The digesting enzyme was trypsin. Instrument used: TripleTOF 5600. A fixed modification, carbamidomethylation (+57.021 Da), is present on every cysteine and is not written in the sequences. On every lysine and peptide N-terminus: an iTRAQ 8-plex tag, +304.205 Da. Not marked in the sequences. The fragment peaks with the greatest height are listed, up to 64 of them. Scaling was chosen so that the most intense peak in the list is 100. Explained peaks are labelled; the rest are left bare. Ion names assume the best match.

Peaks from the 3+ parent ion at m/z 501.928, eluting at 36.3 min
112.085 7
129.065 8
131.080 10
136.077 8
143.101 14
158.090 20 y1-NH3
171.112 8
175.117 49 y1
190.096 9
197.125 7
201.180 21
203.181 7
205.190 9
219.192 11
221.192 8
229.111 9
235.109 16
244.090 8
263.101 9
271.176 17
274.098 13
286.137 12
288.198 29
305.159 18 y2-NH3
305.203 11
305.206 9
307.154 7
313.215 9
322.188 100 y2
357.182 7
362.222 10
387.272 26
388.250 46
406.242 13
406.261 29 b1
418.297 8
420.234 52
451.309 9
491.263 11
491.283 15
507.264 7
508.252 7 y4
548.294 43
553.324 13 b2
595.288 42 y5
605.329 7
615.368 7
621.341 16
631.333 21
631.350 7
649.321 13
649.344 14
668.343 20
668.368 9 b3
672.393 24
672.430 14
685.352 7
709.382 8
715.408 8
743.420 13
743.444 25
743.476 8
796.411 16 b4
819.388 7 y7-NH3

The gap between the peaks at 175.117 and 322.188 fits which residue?
The separation is 147.071, consistent with phenylalanine (F) at residue mass 147.068.

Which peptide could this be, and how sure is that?
1. TFDQISADFR (very strong)

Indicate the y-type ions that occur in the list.
y1, y2, y4 and y5.

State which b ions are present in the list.
b1, b2, b3 and b4.

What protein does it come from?
Solute carrier family 2, facilitated glucose transporter member 4 (SLC2A4, A0ABI7XV50), residues 550 to 559 (shared; other genes: 1).

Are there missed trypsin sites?
Zero missed sites.